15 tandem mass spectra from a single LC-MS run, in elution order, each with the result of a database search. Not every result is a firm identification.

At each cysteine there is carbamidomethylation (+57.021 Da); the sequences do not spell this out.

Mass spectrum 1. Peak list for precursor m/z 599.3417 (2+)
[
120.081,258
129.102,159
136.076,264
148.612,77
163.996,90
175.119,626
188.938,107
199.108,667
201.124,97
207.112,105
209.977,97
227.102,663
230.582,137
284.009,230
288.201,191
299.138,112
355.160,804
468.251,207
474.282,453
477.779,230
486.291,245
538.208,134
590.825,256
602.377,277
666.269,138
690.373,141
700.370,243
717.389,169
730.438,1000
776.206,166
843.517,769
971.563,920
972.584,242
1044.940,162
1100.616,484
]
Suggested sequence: PEQIQKWIR
Estimated confidence: 99%
Alternative assignments: none found
Elemental formula: C55H88N16O14
Theoretical neutral mass: 1196.6666 Da
Organism: Homo sapiens
Annotated peaks: 175.119: y1, 199.108: a2, 227.102: b2, 288.201: y2, 355.160: b3, 468.251: b4, 474.282: y3, 477.779: y7-17^2, 486.291: y7^2, 590.825: p-17^2, 602.377: y4, 730.438: y5, 843.517: y6, 971.563: y7, 1100.616: y8

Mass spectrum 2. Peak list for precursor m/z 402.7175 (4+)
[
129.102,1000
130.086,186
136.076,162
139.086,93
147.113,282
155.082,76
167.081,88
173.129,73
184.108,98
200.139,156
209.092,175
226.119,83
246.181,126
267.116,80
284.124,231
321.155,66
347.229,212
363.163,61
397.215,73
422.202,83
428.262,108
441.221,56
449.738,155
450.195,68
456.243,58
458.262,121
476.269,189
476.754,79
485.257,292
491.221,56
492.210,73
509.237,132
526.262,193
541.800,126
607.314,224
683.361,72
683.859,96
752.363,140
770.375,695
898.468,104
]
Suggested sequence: NKPGEIAKYMETVK
Estimated confidence: 99%
Alternative assignments: none found
Elemental formula: C71H118N18O22S
Theoretical neutral mass: 1606.8389 Da
Organism: Homo sapiens
Annotated peaks: 129.102: y1-18, 130.086: y1-17, 136.076: imm(Y), 147.113: y1, 155.082: int. PG, 200.139: int. AK, 226.119: b2-17, 246.181: y2, 284.124: int. PGE, 347.229: y3, 397.215: b4, 441.221: y7-17^2, 449.738: y7^2, 458.262: y4-18, 476.269: y4, 485.257: y8^2, 509.237: b5-17, 526.262: b5, 541.800: y9^2, 607.314: y5, 683.361: y12^2, 683.859: y12^2 isotope, 752.363: y6-18, 770.375: y6, 898.468: y7

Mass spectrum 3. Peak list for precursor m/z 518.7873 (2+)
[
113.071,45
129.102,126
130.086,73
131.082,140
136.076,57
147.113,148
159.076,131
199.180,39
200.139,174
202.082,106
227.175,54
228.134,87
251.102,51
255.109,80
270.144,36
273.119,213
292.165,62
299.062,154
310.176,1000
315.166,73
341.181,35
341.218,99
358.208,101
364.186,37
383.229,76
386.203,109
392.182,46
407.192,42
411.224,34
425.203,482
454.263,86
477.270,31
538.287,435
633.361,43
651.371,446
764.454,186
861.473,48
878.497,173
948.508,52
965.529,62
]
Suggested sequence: ASNLLLN(+0.98)YK
Estimated confidence: 99%
Alternative assignments: none found
Elemental formula: C47H77N11O15
Theoretical neutral mass: 1035.5601 Da
Organism: Homo sapiens
Annotated peaks: 129.102: y1-18, 130.086: y1-17, 131.082: a2, 136.076: imm(Y), 147.113: y1, 159.076: b2, 199.180: int. LL-28, 200.139: int. NL-28, 202.082: int. SN, 227.175: int. LL, 228.134: int. NL, 255.109: b3-18, 273.119: b3, 292.165: y2-18, 310.176: y2, 315.166: int. SNL, 341.218: int. NLL, 358.208: a4, 386.203: b4, 392.182: int. LN(+0.98)Y, 407.192: y3-18, 425.203: y3, 538.287: y4, 651.371: y5, 764.454: y6, 861.473: y7-17, 878.497: y7, 948.508: y8-17, 965.529: y8

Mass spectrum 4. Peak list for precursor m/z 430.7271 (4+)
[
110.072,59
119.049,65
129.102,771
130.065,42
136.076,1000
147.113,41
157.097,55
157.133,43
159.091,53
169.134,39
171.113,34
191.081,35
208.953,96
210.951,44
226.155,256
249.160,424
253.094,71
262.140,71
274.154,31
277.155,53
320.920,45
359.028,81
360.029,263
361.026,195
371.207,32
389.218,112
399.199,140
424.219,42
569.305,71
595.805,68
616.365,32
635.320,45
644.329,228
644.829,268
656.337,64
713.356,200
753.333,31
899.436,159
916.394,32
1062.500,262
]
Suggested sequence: YLGVPKYWGSGLHDK
Estimated confidence: 99%
Alternative assignments: none found
Elemental formula: C82H118N20O21
Theoretical neutral mass: 1718.8780 Da
Organism: Homo sapiens
Annotated peaks: 110.072: imm(H), 129.102: y1-18, 136.076: imm(Y), 147.113: y1, 157.097: int. GV, 159.091: imm(W), 171.113: int. LG, 226.155: int. PK, 249.160: a2, 253.094: int. HD, 262.140: y2, 277.155: b2, 389.218: int. PKY, 399.199: y3, 569.305: y5, 595.805: y10^2, 635.320: y11-18^2, 644.329: y11^2, 644.829: y11^2 isotope, 656.337: y6, 713.356: y7, 899.436: y8, 1062.500: y9

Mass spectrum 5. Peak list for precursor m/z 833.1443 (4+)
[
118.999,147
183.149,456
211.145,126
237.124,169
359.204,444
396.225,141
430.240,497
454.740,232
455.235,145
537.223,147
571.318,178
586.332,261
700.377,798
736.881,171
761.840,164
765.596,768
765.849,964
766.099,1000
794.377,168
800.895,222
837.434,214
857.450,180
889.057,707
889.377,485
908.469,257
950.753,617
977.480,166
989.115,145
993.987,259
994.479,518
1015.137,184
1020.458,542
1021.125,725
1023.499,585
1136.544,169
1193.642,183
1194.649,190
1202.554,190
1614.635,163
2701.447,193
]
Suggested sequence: EYKEDPKRCHDGTIEFTSIDAHNGVAPSR
Estimated confidence: 90%
Alternative assignments: none found
Elemental formula: C141H217N43O49S
Theoretical neutral mass: 3328.5531 Da
Organism: Homo sapiens
Annotated peaks: 359.204: y3, 430.240: y4, 454.740: y9^2, 586.332: y6, 700.377: y7, 794.377: int. PKRCHD, 800.895: y15^2, 837.434: y8, 908.469: y9, 993.987: y19^2, 994.479: y19^2 isotope, 1023.499: y10, 1202.554: b20-18^2

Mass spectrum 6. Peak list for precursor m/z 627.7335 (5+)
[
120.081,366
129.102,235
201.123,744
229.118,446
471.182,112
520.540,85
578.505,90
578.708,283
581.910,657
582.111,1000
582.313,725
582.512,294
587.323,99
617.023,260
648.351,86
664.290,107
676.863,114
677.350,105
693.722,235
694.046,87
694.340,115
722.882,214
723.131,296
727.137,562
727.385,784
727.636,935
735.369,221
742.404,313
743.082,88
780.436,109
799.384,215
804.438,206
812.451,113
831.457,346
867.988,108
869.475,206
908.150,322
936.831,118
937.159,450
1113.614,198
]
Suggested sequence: VEPSDNGPLFTELKFYQRAAKPEQIQK picked at isotope +1
Estimated confidence: 85%
Alternative assignments: another sequence or form, probability 15%
Elemental formula: C142H221N37O43
Theoretical neutral mass: 3132.6244 Da
Organism: Homo sapiens
Annotated peaks: 120.081: imm(F), 129.102: y1-18, 201.123: a2, 229.118: b2, 471.182: int. PSDNG, 581.910: y25^5, 582.111: y25^5 isotope, 582.313: y25^5 2nd isotope, 582.512: y25^5 3rd isotope, 742.404: y6, 812.451: y20^3, 831.457: y21^3, 867.988: y14^2, 869.475: y22^3, 936.831: y24^3, 937.159: y24^3 isotope

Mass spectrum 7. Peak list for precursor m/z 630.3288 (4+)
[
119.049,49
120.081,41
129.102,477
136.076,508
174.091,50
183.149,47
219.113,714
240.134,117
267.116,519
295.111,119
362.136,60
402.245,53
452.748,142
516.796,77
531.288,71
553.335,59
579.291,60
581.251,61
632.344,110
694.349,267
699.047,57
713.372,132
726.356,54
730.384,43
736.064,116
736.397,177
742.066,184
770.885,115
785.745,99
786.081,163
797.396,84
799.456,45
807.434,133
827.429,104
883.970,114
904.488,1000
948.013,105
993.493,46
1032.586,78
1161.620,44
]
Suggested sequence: YMETVKLLDYTEKPLYENLR
Estimated confidence: 99%
Alternative assignments: none found
Elemental formula: C115H180N26O35S
Theoretical neutral mass: 2517.2825 Da
Organism: Homo sapiens
Annotated peaks: 136.076: imm(Y), 267.116: a2, 295.111: b2, 362.136: int. MET, 402.245: y3, 452.748: y7^2, 516.796: y8^2, 531.288: y4, 632.344: y15^3, 694.349: y5, 699.047: y17^3, 713.372: y11^2, 742.066: y18^3, 770.885: y12^2, 785.745: y19^3, 786.081: y19^3 isotope, 807.434: y6, 827.429: y13^2, 883.970: y14^2, 904.488: y7, 948.013: y15^2, 1032.586: y8, 1161.620: y9
Likely interfering peptide: HLAEQFAVGEIITDM(+15.99)AK [z=3] - 579.291: b5, 726.356: b6, 797.396: b7, 993.493: y9

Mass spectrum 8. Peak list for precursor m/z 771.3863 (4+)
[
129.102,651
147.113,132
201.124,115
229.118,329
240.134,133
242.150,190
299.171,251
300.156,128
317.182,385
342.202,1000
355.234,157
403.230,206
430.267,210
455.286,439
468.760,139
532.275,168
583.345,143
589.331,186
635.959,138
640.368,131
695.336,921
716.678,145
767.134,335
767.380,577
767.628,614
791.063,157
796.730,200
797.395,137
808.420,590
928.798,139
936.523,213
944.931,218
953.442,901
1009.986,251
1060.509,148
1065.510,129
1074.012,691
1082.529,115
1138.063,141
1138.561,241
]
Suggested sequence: NGKSYRFMIMDRFGSDLQKIYEANAK
Estimated confidence: 90%
Alternative assignments: none found
Elemental formula: C136H212N38O40S2
Theoretical neutral mass: 3081.5164 Da
Organism: Homo sapiens
Annotated peaks: 129.102: y1-18, 147.113: y1, 201.124: y2-17, 229.118: int. DL, 242.150: int. LQ, 403.230: y4, 468.760: y8^2, 532.275: y5, 589.331: y10^2, 635.959: b16^3, 695.336: y6, 767.134: p-17^4, 767.380: p-17^4 isotope, 767.628: p-17^4 2nd isotope, 796.730: b20^3, 808.420: y7, 936.523: y8, 944.931: b16-17^2, 953.442: b16^2, 1009.986: b17^2, 1065.510: b18-17^2, 1074.012: b18^2, 1138.063: b19^2, 1138.561: b19^2 isotope

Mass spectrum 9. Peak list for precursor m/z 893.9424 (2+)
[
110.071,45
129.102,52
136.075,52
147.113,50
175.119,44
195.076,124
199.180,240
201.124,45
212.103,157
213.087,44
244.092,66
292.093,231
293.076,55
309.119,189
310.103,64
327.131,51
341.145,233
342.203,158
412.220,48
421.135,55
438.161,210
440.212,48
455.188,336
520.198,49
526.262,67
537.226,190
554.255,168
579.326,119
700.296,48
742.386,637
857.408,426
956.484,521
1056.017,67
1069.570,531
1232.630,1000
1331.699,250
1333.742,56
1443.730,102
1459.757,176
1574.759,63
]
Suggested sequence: NPDQVYLVDYGLAYR picked at isotope +1
Estimated confidence: 90%
Alternative assignments: none found
Elemental formula: C82H120N20O25
Theoretical neutral mass: 1784.8733 Da
Organism: Homo sapiens
Annotated peaks: 136.075: imm(Y), 175.119: y1, 195.076: b2-17, 212.103: b2, 213.087: int. PD, 244.092: int. DQ, 309.119: b3-18, 310.103: b3-17, 327.131: b3, 341.145: int. PDQ, 438.161: b4-17, 440.212: int. PDQV, 455.188: b4, 526.262: a5, 537.226: b5-17, 554.255: b5, 579.326: y5, 700.296: b6-17, 742.386: y6, 857.408: y7, 956.484: y8, 1069.570: y9, 1232.630: y10, 1331.699: y11, 1459.757: y12

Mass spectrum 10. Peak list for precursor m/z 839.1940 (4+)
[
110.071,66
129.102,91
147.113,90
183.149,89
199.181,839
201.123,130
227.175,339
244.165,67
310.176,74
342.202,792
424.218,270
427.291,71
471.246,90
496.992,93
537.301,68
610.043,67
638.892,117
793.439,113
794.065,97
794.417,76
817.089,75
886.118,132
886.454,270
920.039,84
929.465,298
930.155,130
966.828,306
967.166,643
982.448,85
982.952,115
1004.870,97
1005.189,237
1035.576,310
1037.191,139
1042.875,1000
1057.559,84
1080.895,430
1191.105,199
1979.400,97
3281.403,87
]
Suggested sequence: ILDILEYIHEHEYVHGDIKASNLLLNYK picked at isotope +1
Estimated confidence: 90%
Alternative assignments: none found
Elemental formula: C155H238N38O45
Theoretical neutral mass: 3351.7503 Da
Organism: Homo sapiens
Annotated peaks: 110.071: imm(H), 129.102: y1-18, 147.113: y1, 199.181: a2, 227.175: b2, 310.176: y2, 342.202: b3, 424.218: y3, 471.246: int. DILE, 537.301: y4, 638.892: y11^2, 793.439: y14^2, 794.065: y20^3, 886.118: y22^3, 886.454: y22^3 isotope, 966.828: y24^3, 967.166: y24^3 isotope, 1035.576: y9, 1042.875: y26^3, 1057.559: y18^2

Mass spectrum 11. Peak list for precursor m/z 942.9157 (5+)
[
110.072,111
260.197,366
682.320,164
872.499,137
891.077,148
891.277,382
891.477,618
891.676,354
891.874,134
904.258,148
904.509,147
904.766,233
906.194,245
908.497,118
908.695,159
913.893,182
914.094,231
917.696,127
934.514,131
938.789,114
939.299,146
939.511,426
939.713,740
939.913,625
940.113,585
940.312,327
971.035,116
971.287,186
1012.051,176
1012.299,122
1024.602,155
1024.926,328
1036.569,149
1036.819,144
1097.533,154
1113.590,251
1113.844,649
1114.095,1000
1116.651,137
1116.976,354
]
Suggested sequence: IYEANAKRFSRKTVLQLSLRILDILEYIHEHEYVHGDIK
Estimated confidence: 60%
Alternative assignments: another sequence or form, probability 40%
Annotated peaks: 110.072: imm(H), 260.197: y2, 682.320: y11^2, 906.194: b23^3, 939.299: p-18^5, 939.511: p-17^5, 939.713: p-17^5 isotope, 939.913: p-17^5 2nd isotope, 940.113: p-17^5 3rd isotope, 1024.602: b26^3, 1097.533: y9, 1116.651: b28^3, 1116.976: b28^3 isotope

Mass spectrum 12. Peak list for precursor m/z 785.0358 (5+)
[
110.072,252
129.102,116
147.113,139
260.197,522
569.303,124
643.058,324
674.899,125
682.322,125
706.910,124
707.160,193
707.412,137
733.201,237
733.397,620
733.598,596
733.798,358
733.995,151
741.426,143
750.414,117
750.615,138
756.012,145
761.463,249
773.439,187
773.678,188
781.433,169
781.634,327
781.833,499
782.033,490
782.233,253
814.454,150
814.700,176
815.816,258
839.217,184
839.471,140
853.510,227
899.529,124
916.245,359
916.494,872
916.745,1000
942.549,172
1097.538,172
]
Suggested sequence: RFSRKTVLQLSLRILDILEYIHEHEYVHGDIK
Estimated confidence: 90%
Alternative assignments: none found
Elemental formula: C179H286N50O49
Theoretical neutral mass: 3920.1425 Da
Organism: Homo sapiens
Annotated peaks: 110.072: imm(H), 129.102: y1-18, 147.113: y1, 260.197: y2, 569.303: y5, 643.058: b16^3, 682.322: y11^2, 761.463: b19^3, 781.433: p-18^5, 781.634: p-17^5, 781.833: p-17^5 isotope, 782.033: p-17^5 2nd isotope, 782.233: p-17^5 3rd isotope, 815.816: b20^3, 853.510: b21^3, 1097.538: y9

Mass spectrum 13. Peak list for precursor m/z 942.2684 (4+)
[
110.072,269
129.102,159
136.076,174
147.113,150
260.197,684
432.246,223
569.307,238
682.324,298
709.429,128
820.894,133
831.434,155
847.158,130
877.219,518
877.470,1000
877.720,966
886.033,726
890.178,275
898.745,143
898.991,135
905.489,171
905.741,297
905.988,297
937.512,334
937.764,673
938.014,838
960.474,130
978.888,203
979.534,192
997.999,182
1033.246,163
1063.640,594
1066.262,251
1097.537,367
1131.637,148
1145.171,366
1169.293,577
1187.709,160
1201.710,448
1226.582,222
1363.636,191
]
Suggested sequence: FSRKTVLQLSLRILDILEYIHEHEYVHGDIK picked at isotope +1
Estimated confidence: 90%
Alternative assignments: none found
Elemental formula: C173H274N46O48
Theoretical neutral mass: 3764.0414 Da
Organism: Homo sapiens
Annotated peaks: 110.072: imm(H), 129.102: y1-18, 136.076: imm(Y), 147.113: y1, 260.197: y2, 432.246: y4, 569.307: y5, 682.324: y11^2, 709.429: b18^3, 831.434: y7, 847.158: b21^3, 886.033: b15^2, 890.178: b22^3, 937.512: p-18^4, 937.764: p-17^4, 938.014: p-17^4 isotope, 960.474: y8, 978.888: b24^3, 997.999: y16^2, 1063.640: b18^2, 1066.262: b26^3, 1097.537: y9, 1145.171: b19^2, 1169.293: b29^3, 1201.710: b20^2, 1226.582: y10, 1363.636: y11

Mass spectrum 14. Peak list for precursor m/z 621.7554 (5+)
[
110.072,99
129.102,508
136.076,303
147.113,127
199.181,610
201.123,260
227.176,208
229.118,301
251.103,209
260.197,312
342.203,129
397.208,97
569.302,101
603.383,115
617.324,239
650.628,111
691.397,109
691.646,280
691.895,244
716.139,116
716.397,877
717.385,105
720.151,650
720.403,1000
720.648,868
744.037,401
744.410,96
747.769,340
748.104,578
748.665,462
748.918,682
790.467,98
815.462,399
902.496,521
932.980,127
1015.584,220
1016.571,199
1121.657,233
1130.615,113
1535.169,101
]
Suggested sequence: LLDYTEKPLYENLRDILLQGLKAIGSK picked at isotope +1
Estimated confidence: 50%
Alternative assignments: LLDYTEKPLYEN(+0.98)LRDILLQGLKAIGSK, probability 5%; another sequence or form, probability 45%
Annotated peaks for the leading candidate: 129.102: y1-18, 136.076: imm(Y), 147.113: y1, 199.181: a2, 227.176: b2, 342.203: b3, 603.383: y6, 747.769: y20^3, 748.104: y20^3 isotope, 790.467: y21^3

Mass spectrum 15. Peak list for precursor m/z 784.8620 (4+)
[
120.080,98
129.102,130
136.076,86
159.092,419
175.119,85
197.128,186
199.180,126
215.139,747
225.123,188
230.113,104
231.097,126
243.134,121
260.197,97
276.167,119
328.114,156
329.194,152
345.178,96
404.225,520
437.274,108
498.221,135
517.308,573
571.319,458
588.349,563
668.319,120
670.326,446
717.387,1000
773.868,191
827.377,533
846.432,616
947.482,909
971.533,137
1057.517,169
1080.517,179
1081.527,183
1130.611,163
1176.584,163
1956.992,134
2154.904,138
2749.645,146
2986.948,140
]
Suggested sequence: EIEESKEPGVEDTEWSNTQTEEAIQTR picked at isotope +1
Estimated confidence: 90%
Alternative assignments: none found
Elemental formula: C130H203N35O55
Theoretical neutral mass: 3134.4164 Da
Organism: Homo sapiens
Annotated peaks: 159.092: imm(W), 175.119: y1, 215.139: a2, 225.123: b2-18, 230.113: int. TQ, 231.097: int. TE, 243.134: b2, 276.167: y2, 345.178: int. ESK, 404.225: y3, 498.221: int. PGVED, 517.308: y4, 571.319: y5-17, 588.349: y5, 717.387: y6, 773.868: y13-17^2, 827.377: b7-18, 846.432: y7, 947.482: y8, 1057.517: y9-18, 1080.517: b10-18, 1081.527: b10-18 isotope, 1176.584: y10

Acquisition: Sample origin: Homo sapiens. The peptides result from digestion with trypsin. These are HCD spectra.